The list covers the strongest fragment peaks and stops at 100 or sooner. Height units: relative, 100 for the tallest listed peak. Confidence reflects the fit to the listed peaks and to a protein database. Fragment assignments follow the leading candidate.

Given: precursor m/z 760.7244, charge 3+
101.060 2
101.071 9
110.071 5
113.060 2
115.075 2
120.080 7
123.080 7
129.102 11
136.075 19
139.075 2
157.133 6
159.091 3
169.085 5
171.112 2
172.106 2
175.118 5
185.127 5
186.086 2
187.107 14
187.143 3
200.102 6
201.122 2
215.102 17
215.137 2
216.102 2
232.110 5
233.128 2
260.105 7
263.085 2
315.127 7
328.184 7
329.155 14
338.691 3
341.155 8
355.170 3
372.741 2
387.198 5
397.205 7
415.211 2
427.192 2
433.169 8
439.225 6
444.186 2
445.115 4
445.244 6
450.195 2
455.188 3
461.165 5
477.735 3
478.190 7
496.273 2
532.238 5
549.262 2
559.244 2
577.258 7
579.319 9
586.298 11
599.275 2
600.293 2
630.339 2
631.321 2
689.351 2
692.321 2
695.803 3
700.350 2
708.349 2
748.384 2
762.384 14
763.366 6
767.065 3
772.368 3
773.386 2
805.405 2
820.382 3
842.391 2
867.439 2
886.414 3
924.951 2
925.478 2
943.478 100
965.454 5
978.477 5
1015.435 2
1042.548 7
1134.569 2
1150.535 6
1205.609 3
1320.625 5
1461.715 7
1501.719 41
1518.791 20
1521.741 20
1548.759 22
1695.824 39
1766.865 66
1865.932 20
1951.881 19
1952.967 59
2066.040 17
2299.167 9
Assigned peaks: {"y7": 748.38, "y11(2+)": 630.34, "y13 +SD": 1461.72, "y14 +S": 1548.76, "y15 +F": 1695.82, "y16 +A": 1766.87, "y17 +V": 1865.93, "y18 +S": 1952.97, "y19 +L": 2066.04, "y19(3+)": 689.35, "b2 +DV": 215.10, "b3 +L": 328.18, "b4 +S": 415.21, "y1-H2O": 129.10, "y17-NH3(2+)": 924.95, "b4-H2O": 397.21, "b5-H2O": 496.27, "a2": 187.11, "immonium Q": 101.07, "immonium F": 120.08}
Best match: DVLSVAFSSDNRQIVSGSRDK
Conf.: 0.90
PTMs: none | Molecular formula: C95H158N30O35 | Calculated mass: 2279.1506 Da | Precursor error: +0.3 ppm | Intensity explained: 37% | Residues whose order the peaks leave open: D1-V2, S9-D10, N11-I14, V15-K21

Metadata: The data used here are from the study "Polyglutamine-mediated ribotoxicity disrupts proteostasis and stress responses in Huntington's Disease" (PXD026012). The study covers Homo sapiens and Mus musculus. The sample: method: HCD, Orbitrap MS/MS peak list (MaxQuant). Enzyme used for proteolysis: trypsin. These are deconvoluted peaks, so an ion of higher charge, the precursor included, can appear at its 1+ m/z.